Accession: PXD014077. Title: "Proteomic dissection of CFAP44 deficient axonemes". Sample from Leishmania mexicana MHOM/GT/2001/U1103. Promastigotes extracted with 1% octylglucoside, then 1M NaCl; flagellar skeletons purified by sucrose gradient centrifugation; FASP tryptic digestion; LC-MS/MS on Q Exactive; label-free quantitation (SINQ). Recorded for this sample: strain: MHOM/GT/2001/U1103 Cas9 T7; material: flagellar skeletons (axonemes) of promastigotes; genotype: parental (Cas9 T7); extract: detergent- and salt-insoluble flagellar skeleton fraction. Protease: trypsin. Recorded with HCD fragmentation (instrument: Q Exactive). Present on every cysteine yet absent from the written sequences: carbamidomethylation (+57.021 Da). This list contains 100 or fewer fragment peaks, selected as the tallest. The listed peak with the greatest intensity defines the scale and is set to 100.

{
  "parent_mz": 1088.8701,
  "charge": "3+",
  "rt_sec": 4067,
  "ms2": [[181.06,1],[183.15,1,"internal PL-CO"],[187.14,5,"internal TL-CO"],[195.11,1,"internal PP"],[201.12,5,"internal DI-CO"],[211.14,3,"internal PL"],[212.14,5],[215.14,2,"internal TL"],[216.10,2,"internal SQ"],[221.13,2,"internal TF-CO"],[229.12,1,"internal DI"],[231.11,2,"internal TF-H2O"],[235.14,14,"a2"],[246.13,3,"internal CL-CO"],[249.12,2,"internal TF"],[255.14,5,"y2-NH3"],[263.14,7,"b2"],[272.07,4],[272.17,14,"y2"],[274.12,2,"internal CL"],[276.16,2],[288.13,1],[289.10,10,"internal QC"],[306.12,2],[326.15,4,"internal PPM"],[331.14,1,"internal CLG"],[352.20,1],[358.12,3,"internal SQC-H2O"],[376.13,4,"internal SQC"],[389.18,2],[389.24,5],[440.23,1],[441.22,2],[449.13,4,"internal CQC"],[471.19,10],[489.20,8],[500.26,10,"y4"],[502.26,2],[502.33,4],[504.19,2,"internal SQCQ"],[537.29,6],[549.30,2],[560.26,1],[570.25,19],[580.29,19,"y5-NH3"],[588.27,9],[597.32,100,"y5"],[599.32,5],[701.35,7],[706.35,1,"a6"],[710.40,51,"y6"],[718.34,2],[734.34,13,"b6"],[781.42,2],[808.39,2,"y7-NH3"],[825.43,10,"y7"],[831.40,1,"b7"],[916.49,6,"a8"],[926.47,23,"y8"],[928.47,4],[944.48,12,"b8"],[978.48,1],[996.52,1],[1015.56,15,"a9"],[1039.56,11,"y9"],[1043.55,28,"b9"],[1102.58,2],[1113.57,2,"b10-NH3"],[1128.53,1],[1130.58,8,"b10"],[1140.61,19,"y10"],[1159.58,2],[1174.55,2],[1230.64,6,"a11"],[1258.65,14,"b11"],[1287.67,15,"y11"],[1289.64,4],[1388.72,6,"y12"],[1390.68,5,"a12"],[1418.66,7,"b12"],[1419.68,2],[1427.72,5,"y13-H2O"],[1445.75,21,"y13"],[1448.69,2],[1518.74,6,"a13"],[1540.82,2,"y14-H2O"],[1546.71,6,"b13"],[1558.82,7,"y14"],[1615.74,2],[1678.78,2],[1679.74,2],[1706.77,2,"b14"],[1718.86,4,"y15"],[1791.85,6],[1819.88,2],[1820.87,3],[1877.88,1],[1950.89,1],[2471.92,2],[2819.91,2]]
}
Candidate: VYEGERPLVSQCQCLGTFTLTDIPPMPR
P(correct): 99%
Mods: only the fixed ones | Chemical formula: C142H226N38O44S3 | Calculated monoisotopic mass: 3263.5777 Da | Bonds covered: 21 of 27 | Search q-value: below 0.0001 | Neutral mass: 3263.588 Da | Order not fixed by the main ion series: V1-Y2, E3-R6, P25-M26, P27-R28